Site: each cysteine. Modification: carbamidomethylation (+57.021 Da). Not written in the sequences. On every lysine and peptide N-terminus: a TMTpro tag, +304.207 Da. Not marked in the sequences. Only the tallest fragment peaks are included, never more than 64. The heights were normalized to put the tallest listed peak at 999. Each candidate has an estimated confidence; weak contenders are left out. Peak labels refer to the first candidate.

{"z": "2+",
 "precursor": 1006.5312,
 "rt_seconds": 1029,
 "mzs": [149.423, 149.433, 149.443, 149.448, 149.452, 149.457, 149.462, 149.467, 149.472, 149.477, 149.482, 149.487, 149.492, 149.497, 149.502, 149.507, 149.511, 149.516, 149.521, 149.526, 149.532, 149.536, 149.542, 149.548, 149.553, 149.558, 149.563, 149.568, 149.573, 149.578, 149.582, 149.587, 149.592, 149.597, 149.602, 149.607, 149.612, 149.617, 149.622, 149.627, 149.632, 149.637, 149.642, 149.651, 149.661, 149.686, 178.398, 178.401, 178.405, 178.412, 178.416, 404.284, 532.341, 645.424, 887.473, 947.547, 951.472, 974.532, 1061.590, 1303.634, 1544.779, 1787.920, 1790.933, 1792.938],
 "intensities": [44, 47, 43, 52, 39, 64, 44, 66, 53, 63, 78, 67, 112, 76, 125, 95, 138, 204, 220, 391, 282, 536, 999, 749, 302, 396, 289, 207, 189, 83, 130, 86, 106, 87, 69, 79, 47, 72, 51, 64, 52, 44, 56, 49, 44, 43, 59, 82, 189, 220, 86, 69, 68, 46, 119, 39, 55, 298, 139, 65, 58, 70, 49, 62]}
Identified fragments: b1 (404.28), b2 (532.34), b3 (645.42), y9-CH4SO (887.47), b6 (947.55), y9 (951.47), parent-CH4SO++ (974.53), b7 (1061.59), y13-CH4SO (1303.63), y15-CH4SO (1544.78)
Suggested sequence: VQISSQNPPPSPM[+15.9949]PGR
Chance of being right: 90%
Chemical formula: C80[13C]7H143N23[15N]2O27S
Calculated mass: 2011.0482 Da
Matched intensity: 11%
Cleavages seen: 5 of 15
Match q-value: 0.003
Organism: Homo sapiens
Neutral mass: 2011.048 Da
Order not shown by the fragments: S4-Q6, P8-R16

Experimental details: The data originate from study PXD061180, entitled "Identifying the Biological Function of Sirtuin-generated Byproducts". The specimen is from Homo sapiens. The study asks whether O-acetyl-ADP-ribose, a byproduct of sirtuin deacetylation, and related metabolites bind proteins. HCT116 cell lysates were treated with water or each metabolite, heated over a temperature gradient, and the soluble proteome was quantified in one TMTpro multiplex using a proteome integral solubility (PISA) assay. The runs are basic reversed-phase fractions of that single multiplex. Recorded for this sample: strain: HCT116; material: cell lysate; extract: soluble fraction after 48-58 °C heat gradient; multiplexed treatments: water control, O-acetyl-ADP-ribose, ADP-ribose, nicotinamide, NAD, AMP (1 mM each). The sample was digested using trypsin. Spectra were recorded on Orbitrap Fusion Lumos using HCD fragmentation.